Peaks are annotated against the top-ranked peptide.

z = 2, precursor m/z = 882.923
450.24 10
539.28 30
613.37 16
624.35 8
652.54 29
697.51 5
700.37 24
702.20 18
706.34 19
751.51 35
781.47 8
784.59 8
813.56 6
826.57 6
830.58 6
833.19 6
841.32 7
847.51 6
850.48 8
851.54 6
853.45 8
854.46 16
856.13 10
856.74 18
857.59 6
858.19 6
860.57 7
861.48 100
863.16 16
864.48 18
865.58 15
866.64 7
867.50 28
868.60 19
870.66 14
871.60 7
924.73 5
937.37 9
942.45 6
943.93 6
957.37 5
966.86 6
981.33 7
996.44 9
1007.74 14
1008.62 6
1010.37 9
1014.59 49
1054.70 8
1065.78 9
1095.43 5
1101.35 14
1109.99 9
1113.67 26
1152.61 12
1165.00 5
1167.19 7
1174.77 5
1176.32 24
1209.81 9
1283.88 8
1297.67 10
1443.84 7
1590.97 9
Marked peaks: 450.24 [y3], 539.28 [b5], 613.37 [y4], 624.35 [a6], 652.54 [b6], 697.51 [y12-H2O^2], 700.37 [y5], 706.34 [y12^2], 751.51 [b7], 867.50 [y7-H2O], 868.60 [y7-H2O+i], 937.37 [b9], 996.44 [y8-H2O], 1014.59 [y8], 1065.78 [b10], 1113.67 [y9], 1152.61 [b11], 1283.88 [y11], 1297.67 [b12-H2O], 1443.84 [b13], 1590.97 [b14]
Proposed sequence: C[Pyro-carbamidomethyl]PIQGLVEGQSYQFR (likely, 70%)
Neutral mass: 1763.831 Da

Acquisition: The origin of the sample is Mus musculus. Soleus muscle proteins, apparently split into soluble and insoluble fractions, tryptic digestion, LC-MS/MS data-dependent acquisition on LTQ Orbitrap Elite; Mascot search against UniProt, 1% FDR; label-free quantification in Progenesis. Experimental condition: strain: C57BL/6J; material: soleus muscle; treatment: hindlimb unloading. The proteins had been digested by trypsin. Source instrument: LTQ Orbitrap Elite. Fragment masses are of low resolution, good to about 0.5 m/z.